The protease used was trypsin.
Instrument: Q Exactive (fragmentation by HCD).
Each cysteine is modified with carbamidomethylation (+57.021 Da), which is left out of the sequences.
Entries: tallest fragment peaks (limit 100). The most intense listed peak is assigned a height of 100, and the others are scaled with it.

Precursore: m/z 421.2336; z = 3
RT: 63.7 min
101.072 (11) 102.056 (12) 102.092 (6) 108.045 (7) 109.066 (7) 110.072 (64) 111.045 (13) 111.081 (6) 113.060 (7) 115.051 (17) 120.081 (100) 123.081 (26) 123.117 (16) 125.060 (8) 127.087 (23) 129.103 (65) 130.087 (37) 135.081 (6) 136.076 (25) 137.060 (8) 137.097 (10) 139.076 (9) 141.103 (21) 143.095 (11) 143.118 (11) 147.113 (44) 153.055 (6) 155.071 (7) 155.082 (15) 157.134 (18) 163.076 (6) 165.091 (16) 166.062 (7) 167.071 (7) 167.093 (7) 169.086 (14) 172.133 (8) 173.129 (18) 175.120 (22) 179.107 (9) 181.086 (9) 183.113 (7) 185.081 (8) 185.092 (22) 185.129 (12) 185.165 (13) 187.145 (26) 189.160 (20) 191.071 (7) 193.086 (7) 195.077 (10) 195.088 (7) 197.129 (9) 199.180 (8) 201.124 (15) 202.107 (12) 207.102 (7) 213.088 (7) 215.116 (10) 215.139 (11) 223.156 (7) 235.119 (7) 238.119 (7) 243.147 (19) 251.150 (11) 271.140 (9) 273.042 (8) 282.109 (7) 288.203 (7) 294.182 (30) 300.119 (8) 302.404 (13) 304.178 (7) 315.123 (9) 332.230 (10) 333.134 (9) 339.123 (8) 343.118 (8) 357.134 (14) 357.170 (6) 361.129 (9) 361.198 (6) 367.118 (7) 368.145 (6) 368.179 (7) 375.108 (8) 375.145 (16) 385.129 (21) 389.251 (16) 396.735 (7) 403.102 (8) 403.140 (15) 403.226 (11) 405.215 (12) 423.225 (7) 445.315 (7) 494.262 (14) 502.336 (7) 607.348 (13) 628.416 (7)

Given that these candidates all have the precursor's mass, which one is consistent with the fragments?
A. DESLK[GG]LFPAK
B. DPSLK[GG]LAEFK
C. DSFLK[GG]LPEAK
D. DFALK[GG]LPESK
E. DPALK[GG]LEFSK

Choice B (DPSLK[GG]LAEFK). b and y ions matched to peaks: 1 for A, 8 for B, 1 for C, 1 for D and 2 for E.

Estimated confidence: 99%
Peaks accounted for: [(102.06, "imm(E)"), (120.08, "imm(F)"), (129.10, "y1-H2O"), (130.09, "y1-NH3"), (147.11, "y1"), (185.09, "a2"), (195.08, "b2-H2O"), (213.09, "b2"), (282.11, "b3-H2O"), (294.18, "y2"), (300.12, "b3"), (304.18, "y5++"), (405.22, "y3-H2O"), (423.23, "y3"), (494.26, "y4"), (607.35, "y5")]